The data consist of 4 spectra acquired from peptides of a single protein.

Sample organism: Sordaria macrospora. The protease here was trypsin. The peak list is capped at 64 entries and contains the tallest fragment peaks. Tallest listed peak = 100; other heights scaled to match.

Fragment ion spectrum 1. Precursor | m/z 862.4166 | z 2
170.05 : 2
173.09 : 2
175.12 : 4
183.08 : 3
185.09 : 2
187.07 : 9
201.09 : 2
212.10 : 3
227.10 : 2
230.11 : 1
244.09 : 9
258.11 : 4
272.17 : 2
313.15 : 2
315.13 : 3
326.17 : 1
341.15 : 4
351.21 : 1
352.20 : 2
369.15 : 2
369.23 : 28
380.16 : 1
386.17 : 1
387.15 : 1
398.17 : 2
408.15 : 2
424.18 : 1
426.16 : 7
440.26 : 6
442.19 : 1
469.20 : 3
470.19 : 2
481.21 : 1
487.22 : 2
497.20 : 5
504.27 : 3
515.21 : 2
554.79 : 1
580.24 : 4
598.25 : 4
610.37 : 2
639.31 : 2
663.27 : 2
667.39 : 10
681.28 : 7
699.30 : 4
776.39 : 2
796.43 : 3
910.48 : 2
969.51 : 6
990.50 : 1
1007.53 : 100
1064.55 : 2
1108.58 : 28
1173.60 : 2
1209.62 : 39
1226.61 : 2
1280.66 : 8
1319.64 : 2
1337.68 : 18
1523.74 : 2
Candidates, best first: {"EAGEGATTPNEGGLAPPR": 0.99}
Marked peaks: 1007.53 y10, 1209.62 y12, 1108.58 y11, 369.23 y3, 1337.68 y14, 667.39 y7, 244.09 int. NE, 187.07 int. GE, 1280.66 y13, 426.16 b5-H2O, 440.26 y4, 497.20 b6-H2O, 699.30 b8-H2O, 598.25 b7-H2O, 341.15 int. PNE, 175.12 y1, 258.11 b3, 504.27 y10++, 212.10 int. PN, 315.13 int. AGEG, 183.08 b2-H2O, 796.43 y8, 352.20 y3-NH3, 910.48 y9, 398.17 int. PNEG, 610.37 y6, 313.15 int. TPN, 272.17 y2, 515.21 b6, 1523.74 y16, 173.09 a2, 487.22 a6, 201.09 b2, 351.21 y3-H2O, 554.79 y11++, 387.15 b4, 442.19 int. TPNE, 990.50 y10-NH3, 230.11 a3

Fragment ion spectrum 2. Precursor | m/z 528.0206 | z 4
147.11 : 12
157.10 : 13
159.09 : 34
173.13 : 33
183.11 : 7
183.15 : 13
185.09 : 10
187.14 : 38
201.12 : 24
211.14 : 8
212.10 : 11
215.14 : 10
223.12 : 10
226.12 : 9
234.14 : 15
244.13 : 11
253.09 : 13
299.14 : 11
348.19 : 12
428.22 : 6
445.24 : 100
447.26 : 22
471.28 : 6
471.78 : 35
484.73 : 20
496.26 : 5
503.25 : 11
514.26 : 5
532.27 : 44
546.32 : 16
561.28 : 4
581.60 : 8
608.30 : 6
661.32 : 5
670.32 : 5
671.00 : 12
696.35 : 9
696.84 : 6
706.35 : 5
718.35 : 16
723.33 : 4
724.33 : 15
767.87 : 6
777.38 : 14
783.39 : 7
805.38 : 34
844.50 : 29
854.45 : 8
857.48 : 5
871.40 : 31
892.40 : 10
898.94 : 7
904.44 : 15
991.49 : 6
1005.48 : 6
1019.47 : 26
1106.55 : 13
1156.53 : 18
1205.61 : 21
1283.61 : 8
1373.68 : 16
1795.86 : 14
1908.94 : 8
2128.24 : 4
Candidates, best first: {"VTLDKEGPIHDVSWSPNSK": 0.99}
Marked peaks: 445.24 y4, 532.27 y5, 187.14 int. TL-CO, 159.09 Imm-W, 805.38 y7, 173.13 a2, 1019.47 y9, 201.12 b2, 1205.61 b11, 1156.53 y10, 718.35 y6, 234.14 y2, 904.44 y8, 1795.86 y16, 157.10 int. SP-CO, 253.09 int. HD, 183.15 int. PI-CO, 147.11 y1, 348.19 y3, 503.25 y18++++, 212.10 int. PN, 299.14 int. SPN, 244.13 int. DK, 223.12 y4++, 215.14 int. TL, 185.09 int. SP, 696.35 b13++, 1908.94 y17, 211.14 int. PI, 183.11 b2-H2O, 767.87 y14-H2O++, 428.22 y4-NH3, 514.26 y5-H2O

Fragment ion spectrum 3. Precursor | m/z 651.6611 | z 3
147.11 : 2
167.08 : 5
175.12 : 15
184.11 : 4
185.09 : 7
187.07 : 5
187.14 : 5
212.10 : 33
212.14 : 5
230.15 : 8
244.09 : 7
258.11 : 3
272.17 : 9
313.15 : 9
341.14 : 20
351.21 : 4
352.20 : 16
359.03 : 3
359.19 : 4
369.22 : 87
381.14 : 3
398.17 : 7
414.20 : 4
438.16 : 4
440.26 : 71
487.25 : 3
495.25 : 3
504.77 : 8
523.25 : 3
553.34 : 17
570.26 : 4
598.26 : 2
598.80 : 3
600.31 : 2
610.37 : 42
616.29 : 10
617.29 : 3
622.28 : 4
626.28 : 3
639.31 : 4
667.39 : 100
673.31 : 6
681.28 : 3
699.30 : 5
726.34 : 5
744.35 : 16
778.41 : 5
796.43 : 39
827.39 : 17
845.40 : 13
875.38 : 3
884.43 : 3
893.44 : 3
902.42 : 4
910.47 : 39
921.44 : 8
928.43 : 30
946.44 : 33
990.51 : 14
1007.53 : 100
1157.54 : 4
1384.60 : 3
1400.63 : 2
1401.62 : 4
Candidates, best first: {"TKEAGEGATTPNEGGLAPPR": 0.99}
Marked peaks: 667.39 y7, 1007.53 y10, 369.22 y3, 440.26 y4, 610.37 y6, 796.43 y8, 910.47 y9, 212.10 int. PN, 946.44 b10, 928.43 b10-H2O, 341.14 int. PNE, 827.39 b9-H2O, 553.34 y5, 352.20 y3-NH3, 744.35 b8, 175.12 y1, 990.51 y10-NH3, 845.40 b9, 616.29 b6, 313.15 int. TPN, 272.17 y2, 230.15 b2, 244.09 int. NE, 398.17 int. PNEG, 673.31 b7, 187.07 int. GE, 778.41 y8-H2O, 212.14 b2-H2O, 726.34 b8-H2O, 1157.54 b12, 351.21 y3-H2O, 414.20 b9-H2O++, 359.19 b3, 184.11 int. PN-CO, 893.44 y9-NH3, 258.11 int. EAG, 487.25 b5, 1400.63 b15

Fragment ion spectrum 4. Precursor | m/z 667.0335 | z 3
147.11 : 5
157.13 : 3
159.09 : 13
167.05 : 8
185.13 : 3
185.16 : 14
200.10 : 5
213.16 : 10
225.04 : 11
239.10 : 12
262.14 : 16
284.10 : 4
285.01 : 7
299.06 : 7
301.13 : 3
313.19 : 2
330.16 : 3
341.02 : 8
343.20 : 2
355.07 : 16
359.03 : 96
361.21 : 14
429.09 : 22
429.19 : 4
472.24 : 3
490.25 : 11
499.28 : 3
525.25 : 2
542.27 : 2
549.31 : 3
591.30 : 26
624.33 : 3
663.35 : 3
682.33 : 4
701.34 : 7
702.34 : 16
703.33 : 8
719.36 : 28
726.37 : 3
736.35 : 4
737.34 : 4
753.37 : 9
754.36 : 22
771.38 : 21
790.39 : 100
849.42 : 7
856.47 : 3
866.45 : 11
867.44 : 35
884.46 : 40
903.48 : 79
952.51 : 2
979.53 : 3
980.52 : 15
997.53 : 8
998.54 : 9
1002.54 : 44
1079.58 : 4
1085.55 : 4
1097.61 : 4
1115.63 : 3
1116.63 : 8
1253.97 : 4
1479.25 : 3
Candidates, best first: {"WNQLGTALIVLAQTEVDK": 0.99}
Marked peaks: 790.39 y7, 903.48 y8, 1002.54 y9, 884.46 b8, 867.44 b8-NH3, 719.36 y6, 591.30 y5, 754.36 b7-NH3, 771.38 b7, 262.14 y2, 702.34 y6-NH3, 980.52 b9-NH3, 185.16 int. IV-CO, 361.21 y3, 159.09 Imm-W, 490.25 y4, 866.45 b8-H2O, 213.16 int. IV, 753.37 b7-H2O, 701.34 y6-H2O, 147.11 y1, 200.10 int. AQ, 682.33 b6-H2O, 429.19 b3, 1079.58 b10-NH3, 284.10 b2-NH3, 301.13 b2, 185.13 int. AL, 472.24 y4-H2O, 549.31 y10-H2O++, 330.16 int. TEV, 157.13 int. AL-CO, 1115.63 y10, 856.47 a8, 343.20 y3-H2O, 542.27 b4, 313.19 int. LAQ

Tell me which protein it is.
Eukaryotic translation initiation factor 2A (SMACR_06419, A0A8S8ZIL4).

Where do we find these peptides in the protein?
WNQLGTALIVLAQTEVDK (229-246), VTLDKEGPIHDVSWSPNSK (270-288), TKEAGEGATTPNEGGLAPPR (537-556), EAGEGATTPNEGGLAPPR (539-556).

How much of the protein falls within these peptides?
That is 57 of 674 residues, so 8%.